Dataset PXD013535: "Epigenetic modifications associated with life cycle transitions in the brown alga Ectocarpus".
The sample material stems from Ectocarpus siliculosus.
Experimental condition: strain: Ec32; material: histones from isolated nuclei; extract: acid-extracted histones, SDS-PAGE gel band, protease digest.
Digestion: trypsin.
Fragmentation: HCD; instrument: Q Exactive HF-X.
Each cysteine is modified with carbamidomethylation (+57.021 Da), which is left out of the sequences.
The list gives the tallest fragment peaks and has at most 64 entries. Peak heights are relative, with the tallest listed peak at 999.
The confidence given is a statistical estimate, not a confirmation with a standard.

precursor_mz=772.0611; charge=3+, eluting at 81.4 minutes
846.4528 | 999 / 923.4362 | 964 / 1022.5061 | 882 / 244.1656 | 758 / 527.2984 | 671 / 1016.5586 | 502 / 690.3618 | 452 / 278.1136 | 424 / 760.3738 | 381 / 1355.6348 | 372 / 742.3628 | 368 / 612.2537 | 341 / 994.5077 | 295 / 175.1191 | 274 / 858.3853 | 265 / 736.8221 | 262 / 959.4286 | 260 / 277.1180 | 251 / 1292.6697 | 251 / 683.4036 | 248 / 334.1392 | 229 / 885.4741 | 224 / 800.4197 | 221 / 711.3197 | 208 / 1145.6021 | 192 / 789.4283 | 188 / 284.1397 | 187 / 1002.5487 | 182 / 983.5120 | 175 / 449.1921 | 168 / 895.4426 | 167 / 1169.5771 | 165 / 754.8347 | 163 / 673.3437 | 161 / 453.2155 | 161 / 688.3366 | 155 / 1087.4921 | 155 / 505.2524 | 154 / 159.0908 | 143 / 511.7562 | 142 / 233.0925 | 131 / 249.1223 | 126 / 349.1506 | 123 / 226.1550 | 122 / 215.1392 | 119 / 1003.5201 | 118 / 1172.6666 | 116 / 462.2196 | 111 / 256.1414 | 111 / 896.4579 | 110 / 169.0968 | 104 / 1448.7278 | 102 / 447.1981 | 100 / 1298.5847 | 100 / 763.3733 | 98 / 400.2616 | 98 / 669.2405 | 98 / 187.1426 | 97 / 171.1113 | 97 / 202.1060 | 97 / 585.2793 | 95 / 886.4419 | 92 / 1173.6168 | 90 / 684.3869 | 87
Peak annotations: [(846.4528, "y7"), (923.4362, "b8"), (1022.5061, "b9"), (244.1656, "y2"), (527.2984, "y4"), (1016.5586, "y9"), (690.3618, "y5"), (278.1136, "YN internal"), (760.3738, "b7"), (1355.6348, "b12"), (742.3628, "b7-H2O"), (994.5077, "a9"), (277.1180, "FE internal"), (1292.6697, "y11"), (334.1392, "FEG internal"), (1145.6021, "y10"), (789.4283, "y6"), (284.1397, "PW internal"), (895.4426, "a8"), (1169.5771, "b10"), (673.3437, "b6"), (453.2155, "b8-H2O^2"), (505.2524, "b4"), (159.0908, "immonium W"), (511.7562, "b9^2"), (249.1223, "FE-CO internal"), (349.1506, "YNA internal"), (226.1550, "y2-H2O"), (462.2196, "b8^2"), (896.4579, "y16-H2O^2"), (169.0968, "AP internal"), (763.3733, "b14^2"), (171.1113, "GI internal")]
Putative peptide: RYNAPASYVFEGIGVYPWPK
Estimated probability: 0.99
Explained intensity: 68%
Cleavages seen: 13 of 19
From protein: Uncharacterized protein (Esi_0103_0021, D8LCE7)
Location: 62-81
Organism: Ectocarpus siliculosus
Measured neutral mass: 2313.161 Da